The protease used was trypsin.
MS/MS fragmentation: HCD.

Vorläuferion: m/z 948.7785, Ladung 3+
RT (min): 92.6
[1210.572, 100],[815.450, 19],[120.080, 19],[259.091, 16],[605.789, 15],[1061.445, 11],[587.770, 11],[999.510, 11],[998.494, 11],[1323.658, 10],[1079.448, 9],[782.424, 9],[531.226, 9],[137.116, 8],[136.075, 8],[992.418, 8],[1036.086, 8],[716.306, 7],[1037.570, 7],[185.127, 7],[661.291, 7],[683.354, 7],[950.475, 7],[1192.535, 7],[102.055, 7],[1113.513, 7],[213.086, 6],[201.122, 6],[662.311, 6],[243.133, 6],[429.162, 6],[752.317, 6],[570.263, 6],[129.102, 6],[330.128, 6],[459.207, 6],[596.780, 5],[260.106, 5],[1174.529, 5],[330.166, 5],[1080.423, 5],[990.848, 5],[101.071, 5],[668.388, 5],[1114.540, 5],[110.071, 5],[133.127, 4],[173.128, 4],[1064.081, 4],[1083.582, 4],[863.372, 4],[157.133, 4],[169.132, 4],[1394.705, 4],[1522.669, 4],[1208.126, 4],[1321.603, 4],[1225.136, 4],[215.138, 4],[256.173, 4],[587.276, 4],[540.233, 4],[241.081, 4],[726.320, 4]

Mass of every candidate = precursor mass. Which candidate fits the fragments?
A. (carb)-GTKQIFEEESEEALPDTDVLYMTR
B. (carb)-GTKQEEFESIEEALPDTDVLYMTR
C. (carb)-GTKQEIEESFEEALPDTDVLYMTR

B, (carb)-GTKQEEFESIEEALPDTDVLYMTR.

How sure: 0.99
Assigned peaks:
y10 1210.572
imm(F) 120.080
internal-EE 259.091
y10(2+) 605.789
b9-H2O 1061.445
b10-H2O(2+) 587.770
y8 998.494
y11 1323.658
b9 1079.448
y6 782.424
b9-H2O(2+) 531.226
imm(Y) 136.075
b8 992.418
internal-AL 185.127
b11(2+) 661.291
y5 683.354
b10 1192.535
imm(E) 102.055
y9 1113.513
internal-PD 213.086
internal-SI 201.122
internal-IE 243.133
internal-PDTD 429.162
y4 570.263
internal-EEA 330.128
internal-ESIE 459.207
b10(2+) 596.780
b10-H2O 1174.529
internal-ESI 330.166
imm(Q) 101.071
internal-SI-CO 173.128
b7 863.372
internal-AL-CO 157.133
y12 1394.705
b11 1321.603
internal-IE-CO 215.138
b5 587.276
b9(2+) 540.233
internal-EE-H2O 241.081